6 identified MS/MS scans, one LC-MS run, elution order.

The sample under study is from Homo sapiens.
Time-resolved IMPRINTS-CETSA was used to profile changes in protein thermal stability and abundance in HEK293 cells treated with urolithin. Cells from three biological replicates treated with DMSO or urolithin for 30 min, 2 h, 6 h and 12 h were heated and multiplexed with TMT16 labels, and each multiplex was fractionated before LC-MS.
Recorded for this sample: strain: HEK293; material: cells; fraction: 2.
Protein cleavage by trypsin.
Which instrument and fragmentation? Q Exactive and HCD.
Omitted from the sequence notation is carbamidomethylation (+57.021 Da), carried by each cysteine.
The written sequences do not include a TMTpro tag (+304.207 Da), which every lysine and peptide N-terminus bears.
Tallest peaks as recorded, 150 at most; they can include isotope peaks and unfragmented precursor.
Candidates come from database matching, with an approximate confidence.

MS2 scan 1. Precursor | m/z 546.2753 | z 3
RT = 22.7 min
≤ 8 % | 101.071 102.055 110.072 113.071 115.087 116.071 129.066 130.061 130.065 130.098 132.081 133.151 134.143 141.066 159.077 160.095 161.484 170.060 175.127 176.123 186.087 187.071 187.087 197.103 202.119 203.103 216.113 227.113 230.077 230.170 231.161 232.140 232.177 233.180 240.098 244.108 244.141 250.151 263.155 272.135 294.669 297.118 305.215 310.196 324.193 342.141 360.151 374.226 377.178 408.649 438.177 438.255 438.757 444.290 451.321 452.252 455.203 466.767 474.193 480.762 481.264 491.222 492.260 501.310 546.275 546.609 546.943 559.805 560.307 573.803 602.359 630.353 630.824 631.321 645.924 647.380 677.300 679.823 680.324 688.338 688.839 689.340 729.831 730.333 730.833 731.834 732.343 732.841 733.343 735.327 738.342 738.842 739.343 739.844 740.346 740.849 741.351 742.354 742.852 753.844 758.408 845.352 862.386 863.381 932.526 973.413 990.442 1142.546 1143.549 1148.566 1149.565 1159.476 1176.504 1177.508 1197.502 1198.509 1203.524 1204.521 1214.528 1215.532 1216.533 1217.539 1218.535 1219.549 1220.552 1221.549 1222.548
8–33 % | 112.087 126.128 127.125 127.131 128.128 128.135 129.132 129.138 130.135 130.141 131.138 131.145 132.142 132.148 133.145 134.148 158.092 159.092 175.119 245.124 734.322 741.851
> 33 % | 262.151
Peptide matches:
1) RGEQQGWNDSR	secure, 99%
Elemental formula: C61[13C]7H106N22[15N]2O23 | Intensity explained: 75% | Cleavages seen: 9 of 10
Peaks accounted for: [(262.15, "y2"), (132.14, "reporter"), (133.15, "reporter"), (128.13, "reporter"), (132.15, "reporter"), (127.13, "reporter"), (126.13, "reporter"), (131.15, "reporter"), (175.12, "y1"), (134.15, "reporter"), (131.14, "reporter"), (127.13, "reporter"), (159.09, "W immonium"), (129.13, "reporter"), (158.09, "y1-NH3"), (128.14, "reporter"), (129.14, "reporter"), (245.12, "y2-NH3"), (130.14, "reporter"), (734.32, "y6"), (130.14, "reporter"), (112.09, "R-NH3 immonium"), (263.16, "y2 M+1"), (133.15, "reporter"), (630.35, "b3-NH3"), (1176.50, "y10"), (688.34, "b9++"), (101.07, "Q immonium"), (688.84, "b9++ M+1"), (546.61, "prec+++ M+1"), (501.31, "b2-NH3"), (491.22, "y4"), (244.14, "y2-H2O"), (480.76, "b6++"), (546.28, "prec+++"), (677.30, "y5"), (735.33, "y6 M+1"), (244.11, "GW internal"), (1177.51, "y10 M+1"), (845.35, "y7-NH3"), (862.39, "y7"), (630.82, "b8++"), (758.41, "b4-NH3"), (305.22, "cleaved tag"), (631.32, "b8++ M+1"), (377.18, "y3"), (102.06, "E immonium"), (990.44, "y8"), (647.38, "b3"), (481.26, "b6++ M+1"), (1159.48, "y10-NH3"), (360.15, "y3-NH3"), (230.08, "ND internal"), (474.19, "y4-NH3"), (160.10, "W immonium M+1"), (231.16, "b1++"), (452.25, "b5++"), (216.11, "GW-CO internal"), (973.41, "y8-NH3"), (680.32, "b9-NH3++ M+1"), (176.12, "y1 M+1"), (546.94, "prec+++ M+2"), (324.19, "b3++"), (187.07, "GE internal"), (186.09, "QG internal"), (679.82, "b9-NH3++"), (573.80, "b7++"), (689.34, "b9++ M+2"), (159.08, "GE-CO internal"), (134.14, "reporter")]

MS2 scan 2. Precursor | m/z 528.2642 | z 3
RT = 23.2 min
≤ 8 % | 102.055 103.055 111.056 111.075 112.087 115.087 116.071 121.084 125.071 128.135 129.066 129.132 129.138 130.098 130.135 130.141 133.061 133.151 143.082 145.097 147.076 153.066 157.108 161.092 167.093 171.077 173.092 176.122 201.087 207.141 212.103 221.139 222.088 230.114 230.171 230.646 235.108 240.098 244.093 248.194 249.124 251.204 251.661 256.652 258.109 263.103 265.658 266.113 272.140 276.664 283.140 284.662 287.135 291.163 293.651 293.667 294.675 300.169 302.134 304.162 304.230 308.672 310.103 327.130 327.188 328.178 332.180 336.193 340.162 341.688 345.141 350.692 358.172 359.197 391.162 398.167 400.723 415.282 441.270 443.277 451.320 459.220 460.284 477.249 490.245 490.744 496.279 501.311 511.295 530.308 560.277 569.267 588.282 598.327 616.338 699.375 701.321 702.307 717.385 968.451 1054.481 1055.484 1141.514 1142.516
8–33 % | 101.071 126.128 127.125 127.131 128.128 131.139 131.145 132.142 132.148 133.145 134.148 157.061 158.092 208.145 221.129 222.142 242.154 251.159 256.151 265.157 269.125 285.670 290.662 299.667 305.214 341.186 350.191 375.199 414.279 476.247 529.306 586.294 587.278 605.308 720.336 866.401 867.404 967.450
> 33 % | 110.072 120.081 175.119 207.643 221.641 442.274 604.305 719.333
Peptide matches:
1) HSSTFDQTAER	secure, 99%
Elemental formula: C60[13C]7H104N18[15N]2O24 | Intensity explained: 75% | Cleavages seen: 10 of 10
Peaks accounted for: [(221.64, "b1++"), (442.27, "b1"), (120.08, "F immonium"), (175.12, "y1"), (110.07, "H immonium"), (604.31, "y5"), (719.33, "y6"), (133.15, "reporter"), (299.67, "b3-H2O++"), (265.16, "b2++"), (414.28, "a1"), (128.13, "reporter"), (132.14, "reporter"), (131.15, "reporter"), (256.15, "b2-H2O++"), (587.28, "y5-NH3"), (476.25, "y4"), (132.15, "reporter"), (126.13, "reporter"), (305.21, "cleaved tag"), (134.15, "reporter"), (127.13, "reporter"), (127.13, "reporter"), (866.40, "y7"), (375.20, "y3"), (131.14, "reporter"), (720.34, "y6 M+1"), (350.19, "b4-H2O++"), (221.13, "TF-CO internal"), (605.31, "y5 M+1"), (967.45, "y8"), (222.14, "b1++ M+1"), (586.29, "y5-H2O"), (867.40, "y7 M+1"), (158.09, "y1-NH3"), (101.07, "Q immonium"), (244.09, "DQ internal"), (443.28, "b1 M+1"), (133.15, "reporter"), (287.14, "y2-NH3"), (129.13, "reporter"), (308.67, "b3++"), (616.34, "b3"), (173.09, "TA internal"), (598.33, "b3-H2O"), (358.17, "y3-NH3"), (304.16, "y2"), (128.14, "reporter"), (699.38, "b4-H2O"), (588.28, "y5-NH3 M+1"), (201.09, "AE internal"), (112.09, "R-NH3 immonium"), (477.25, "y4 M+1"), (300.17, "b3-H2O++ M+1"), (130.14, "reporter"), (256.65, "b2-H2O++ M+1"), (265.66, "b2++ M+1"), (102.06, "E immonium"), (130.14, "reporter"), (129.14, "reporter"), (327.13, "DQT-H2O internal"), (511.30, "b2-H2O"), (459.22, "y4-NH3"), (702.31, "y6-NH3"), (490.25, "b6++"), (1054.48, "y9"), (968.45, "y8 M+1"), (1141.51, "y10"), (121.08, "F immonium M+1"), (501.31, "a2"), (415.28, "a1 M+1"), (176.12, "y1 M+1"), (345.14, "DQT internal"), (350.69, "b4-H2O++ M+1"), (230.11, "y4-NH3++"), (263.10, "FD internal"), (717.39, "b4"), (701.32, "y6-H2O"), (1055.48, "y9 M+1"), (235.11, "FD-CO internal"), (490.74, "b6++ M+1"), (359.20, "b4++"), (111.08, "H immonium M+1"), (249.12, "TF internal"), (1142.52, "y10 M+1"), (293.65, "y5-H2O++"), (145.10, "TA-CO internal"), (302.13, "TAE internal"), (157.11, "y1-H2O"), (391.16, "FDQ internal")]

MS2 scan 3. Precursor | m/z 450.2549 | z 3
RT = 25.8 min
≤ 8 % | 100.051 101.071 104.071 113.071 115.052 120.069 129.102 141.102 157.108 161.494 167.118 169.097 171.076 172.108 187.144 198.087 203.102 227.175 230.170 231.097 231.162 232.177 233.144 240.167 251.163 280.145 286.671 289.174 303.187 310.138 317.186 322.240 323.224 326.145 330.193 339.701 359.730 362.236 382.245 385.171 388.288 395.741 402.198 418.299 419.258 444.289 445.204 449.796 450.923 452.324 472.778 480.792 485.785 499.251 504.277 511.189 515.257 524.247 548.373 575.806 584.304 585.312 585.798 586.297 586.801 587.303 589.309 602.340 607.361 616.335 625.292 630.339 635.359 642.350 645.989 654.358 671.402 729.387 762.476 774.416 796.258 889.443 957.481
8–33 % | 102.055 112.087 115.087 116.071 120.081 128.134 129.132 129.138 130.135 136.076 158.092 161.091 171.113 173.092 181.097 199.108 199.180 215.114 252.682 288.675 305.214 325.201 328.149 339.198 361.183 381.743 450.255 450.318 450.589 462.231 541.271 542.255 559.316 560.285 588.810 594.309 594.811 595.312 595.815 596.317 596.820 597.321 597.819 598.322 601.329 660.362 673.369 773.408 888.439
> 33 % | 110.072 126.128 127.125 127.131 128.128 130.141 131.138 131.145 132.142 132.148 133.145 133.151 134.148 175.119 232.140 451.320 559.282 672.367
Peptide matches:
1) RDTIPTEGR	secure, 99%
Elemental formula: C50[13C]7H98N16[15N]2O19 | Intensity explained: 71% | Cleavages seen: 8 of 8
Peaks accounted for: [(132.14, "reporter"), (133.15, "reporter"), (128.13, "reporter"), (559.28, "y5"), (131.15, "reporter"), (132.15, "reporter"), (127.13, "reporter"), (126.13, "reporter"), (127.13, "reporter"), (232.14, "y2"), (134.15, "reporter"), (131.14, "reporter"), (175.12, "y1"), (672.37, "y6"), (133.15, "reporter"), (130.14, "reporter"), (128.13, "reporter"), (158.09, "y1-NH3"), (129.13, "reporter"), (112.09, "R-NH3 immonium"), (130.14, "reporter"), (450.26, "prec+++"), (288.68, "b2++"), (560.29, "y5 M+1"), (129.14, "reporter"), (305.21, "cleaved tag"), (888.44, "y8"), (773.41, "y7"), (660.36, "b3-NH3"), (542.26, "y5-NH3"), (215.11, "y2-NH3"), (462.23, "y4"), (450.59, "prec+++ M+1"), (199.11, "PT internal"), (102.06, "E immonium"), (171.11, "PT-CO internal"), (673.37, "y6 M+1"), (559.32, "b7++"), (339.20, "b3++"), (328.15, "PTE internal"), (541.27, "y5-H2O"), (181.10, "y3++"), (361.18, "y3"), (310.14, "PTE-H2O internal"), (395.74, "b4++"), (889.44, "y8 M+1"), (280.15, "y5++"), (289.17, "b2++ M+1"), (774.42, "y7 M+1"), (231.16, "b1++"), (233.14, "y2 M+1"), (231.10, "TE internal"), (330.19, "b3-H2O++"), (157.11, "y1-H2O"), (485.79, "b6-H2O++"), (450.92, "prec+++ M+2"), (385.17, "PTEG internal"), (445.20, "y4-NH3"), (654.36, "y6-H2O"), (203.10, "TE-CO internal"), (339.70, "b3++ M+1")]

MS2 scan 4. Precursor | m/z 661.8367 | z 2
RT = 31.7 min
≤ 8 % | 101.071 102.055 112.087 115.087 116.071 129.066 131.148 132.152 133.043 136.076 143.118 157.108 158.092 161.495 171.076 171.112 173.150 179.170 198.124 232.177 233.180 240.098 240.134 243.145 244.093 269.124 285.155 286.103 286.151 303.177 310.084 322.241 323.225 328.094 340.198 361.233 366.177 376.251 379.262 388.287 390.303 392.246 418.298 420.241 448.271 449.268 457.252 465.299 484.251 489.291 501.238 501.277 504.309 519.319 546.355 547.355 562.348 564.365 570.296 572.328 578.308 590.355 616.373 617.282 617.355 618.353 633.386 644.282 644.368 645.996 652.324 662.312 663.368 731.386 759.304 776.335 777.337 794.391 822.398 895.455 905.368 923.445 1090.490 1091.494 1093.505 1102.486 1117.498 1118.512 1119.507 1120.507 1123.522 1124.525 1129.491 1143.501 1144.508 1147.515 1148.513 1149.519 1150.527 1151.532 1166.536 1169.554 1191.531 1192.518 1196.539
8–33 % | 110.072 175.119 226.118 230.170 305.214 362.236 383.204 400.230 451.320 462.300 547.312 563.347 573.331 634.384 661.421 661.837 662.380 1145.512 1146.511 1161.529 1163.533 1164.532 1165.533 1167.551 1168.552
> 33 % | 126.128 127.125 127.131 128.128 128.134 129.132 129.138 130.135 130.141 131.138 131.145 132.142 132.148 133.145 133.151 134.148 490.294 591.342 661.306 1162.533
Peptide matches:
1) LEDCTPQR	secure, 99%
Elemental formula: C48[13C]7H92N14[15N]2O19S | Intensity explained: 62% | Cleavages seen: 6 of 7
Peaks accounted for: [(131.15, "reporter"), (132.14, "reporter"), (128.13, "reporter"), (133.15, "reporter"), (132.15, "reporter"), (127.13, "reporter"), (131.14, "reporter"), (134.15, "reporter"), (126.13, "reporter"), (127.13, "reporter"), (133.15, "reporter"), (128.13, "reporter"), (130.14, "reporter"), (129.13, "reporter"), (130.14, "reporter"), (129.14, "reporter"), (175.12, "y1"), (383.20, "y3-NH3"), (661.84, "prec++"), (400.23, "y3"), (305.21, "cleaved tag"), (418.30, "b1"), (776.34, "y6"), (158.09, "y1-NH3"), (112.09, "R-NH3 immonium"), (101.07, "Q immonium"), (286.15, "y2-NH3"), (923.45, "b5"), (822.40, "b4"), (501.28, "y4"), (133.04, "C(cam) immonium"), (895.46, "a5"), (390.30, "a1"), (759.30, "y6-NH3"), (131.15, "reporter"), (102.06, "E immonium"), (303.18, "y2"), (777.34, "y6 M+1"), (644.28, "y5-NH3"), (157.11, "y1-H2O"), (484.25, "y4-NH3"), (132.15, "reporter")]

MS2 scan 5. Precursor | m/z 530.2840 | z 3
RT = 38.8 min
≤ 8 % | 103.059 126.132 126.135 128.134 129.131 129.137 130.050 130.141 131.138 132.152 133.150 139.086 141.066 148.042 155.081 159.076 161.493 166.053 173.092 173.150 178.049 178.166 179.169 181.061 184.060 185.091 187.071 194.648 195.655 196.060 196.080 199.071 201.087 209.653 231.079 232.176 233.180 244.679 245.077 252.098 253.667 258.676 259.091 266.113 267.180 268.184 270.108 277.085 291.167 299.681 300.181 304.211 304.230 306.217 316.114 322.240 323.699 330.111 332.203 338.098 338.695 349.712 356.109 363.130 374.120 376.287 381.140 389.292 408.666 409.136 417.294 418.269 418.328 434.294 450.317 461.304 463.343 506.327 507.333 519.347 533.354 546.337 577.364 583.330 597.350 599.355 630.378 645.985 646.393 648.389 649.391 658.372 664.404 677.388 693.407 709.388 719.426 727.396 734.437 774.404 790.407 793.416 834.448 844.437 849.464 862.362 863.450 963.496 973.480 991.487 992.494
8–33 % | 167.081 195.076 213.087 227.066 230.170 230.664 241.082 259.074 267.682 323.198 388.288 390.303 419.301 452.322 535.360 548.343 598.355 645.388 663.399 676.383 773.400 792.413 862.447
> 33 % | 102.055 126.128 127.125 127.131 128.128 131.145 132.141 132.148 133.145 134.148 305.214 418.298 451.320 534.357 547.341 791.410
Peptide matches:
1) LEEDAEM(+15.99)K	secure, 99%
Elemental formula: C55[13C]14H115N11[15N]4O24S | Intensity explained: 84% | Cleavages seen: 7 of 7
Peaks accounted for: [(791.41, "b4"), (451.32, "y1"), (133.15, "reporter"), (126.13, "reporter"), (128.13, "reporter"), (132.14, "reporter"), (418.30, "b1"), (134.15, "reporter"), (547.34, "b2"), (102.06, "E immonium"), (127.13, "reporter"), (132.15, "reporter"), (131.15, "reporter"), (534.36, "y2-CH4SO"), (127.13, "reporter"), (305.21, "cleaved tag"), (267.68, "y2-CH4SO++"), (676.38, "b3"), (792.41, "b4 M+1"), (598.36, "y2"), (862.45, "b5"), (390.30, "a1"), (452.32, "y1 M+1"), (548.34, "b2 M+1"), (663.40, "y3-CH4SO"), (241.08, "EE-H2O internal"), (773.40, "b4-H2O"), (535.36, "y2-CH4SO M+1"), (419.30, "b1 M+1"), (259.07, "EM(+15.99)-H2O internal"), (227.07, "ED-H2O internal"), (991.49, "b6"), (245.08, "ED internal"), (159.08, "DA-CO internal"), (677.39, "b3 M+1"), (201.09, "AE internal"), (648.39, "a3"), (173.09, "AE-CO internal"), (863.45, "b5 M+1"), (356.11, "EED-H2O internal"), (519.35, "a2"), (268.18, "y2-CH4SO++ M+1"), (129.13, "reporter"), (299.68, "y2++"), (131.14, "reporter"), (599.36, "y2 M+1"), (187.07, "DA internal"), (834.45, "a5"), (128.13, "reporter"), (727.40, "y3"), (277.09, "EM(+15.99) internal"), (709.39, "y3-H2O"), (992.49, "b6 M+1"), (306.22, "cleaved tag M+1"), (793.42, "b4 M+2"), (133.15, "reporter"), (963.50, "a6"), (658.37, "b3-H2O"), (734.44, "y4-CH4SO"), (844.44, "b5-H2O"), (130.14, "reporter"), (316.11, "EDA internal"), (374.12, "EED internal"), (664.40, "y3-CH4SO M+1"), (649.39, "a3 M+1"), (774.40, "b4-H2O M+1"), (129.14, "reporter"), (103.06, "E immonium M+1"), (291.17, "y2-NH3++"), (132.15, "reporter"), (259.09, "EE internal"), (973.48, "b6-H2O"), (849.46, "y5-CH4SO"), (126.14, "reporter"), (300.18, "y2++ M+1"), (434.29, "y1-NH3"), (126.13, "reporter")]

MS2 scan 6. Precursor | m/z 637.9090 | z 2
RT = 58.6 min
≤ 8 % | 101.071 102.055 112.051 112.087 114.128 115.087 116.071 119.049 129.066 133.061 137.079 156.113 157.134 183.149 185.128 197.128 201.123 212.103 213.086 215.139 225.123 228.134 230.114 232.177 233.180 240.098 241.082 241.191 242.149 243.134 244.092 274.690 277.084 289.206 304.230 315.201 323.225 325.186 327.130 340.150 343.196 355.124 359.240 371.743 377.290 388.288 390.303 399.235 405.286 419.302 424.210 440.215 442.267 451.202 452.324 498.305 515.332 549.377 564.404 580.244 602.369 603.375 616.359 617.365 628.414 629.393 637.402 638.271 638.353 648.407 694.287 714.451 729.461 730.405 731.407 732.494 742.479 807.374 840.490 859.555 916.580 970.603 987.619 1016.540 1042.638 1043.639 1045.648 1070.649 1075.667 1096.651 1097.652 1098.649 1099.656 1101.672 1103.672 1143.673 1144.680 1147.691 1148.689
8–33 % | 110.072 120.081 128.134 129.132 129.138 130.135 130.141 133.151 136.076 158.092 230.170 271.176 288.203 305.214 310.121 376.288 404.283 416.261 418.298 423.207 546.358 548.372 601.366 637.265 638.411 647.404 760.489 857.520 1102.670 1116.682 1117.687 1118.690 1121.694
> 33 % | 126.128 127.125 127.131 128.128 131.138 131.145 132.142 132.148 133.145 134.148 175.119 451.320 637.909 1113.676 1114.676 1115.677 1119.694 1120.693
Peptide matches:
1) LQTLVGALR	secure, 99%
Elemental formula: C51[13C]7H104N14[15N]2O15 | Intensity explained: 62% | Cleavages seen: 8 of 8
Peaks accounted for: [(128.13, "reporter"), (134.15, "reporter"), (126.13, "reporter"), (132.14, "reporter"), (127.13, "reporter"), (133.15, "reporter"), (132.15, "reporter"), (131.15, "reporter"), (127.13, "reporter"), (175.12, "y1"), (131.14, "reporter"), (637.91, "prec++"), (128.13, "reporter"), (133.15, "reporter"), (129.13, "reporter"), (130.14, "reporter"), (305.21, "cleaved tag"), (129.14, "reporter"), (647.40, "b3"), (418.30, "b1"), (130.14, "reporter"), (638.41, "prec++ M+1"), (158.09, "y1-NH3"), (857.52, "y8"), (271.18, "y2-NH3"), (760.49, "b4"), (546.36, "b2"), (288.20, "y2"), (416.26, "y4"), (390.30, "a1"), (112.09, "R-NH3 immonium"), (101.07, "Q immonium"), (628.41, "y6"), (629.39, "prec-NH3++"), (325.19, "QTL-H2O internal"), (228.13, "VGA internal"), (399.24, "y4-NH3"), (729.46, "y7"), (916.58, "b6"), (859.56, "b5"), (343.20, "QTL internal"), (987.62, "b7"), (515.33, "y5"), (498.31, "y5-NH3"), (242.15, "GAL internal"), (289.21, "y2 M+1"), (419.30, "b1 M+1"), (648.41, "b3 M+1"), (742.48, "b4-H2O"), (732.49, "a4"), (359.24, "y3"), (840.49, "y8-NH3"), (442.27, "QTLV internal")]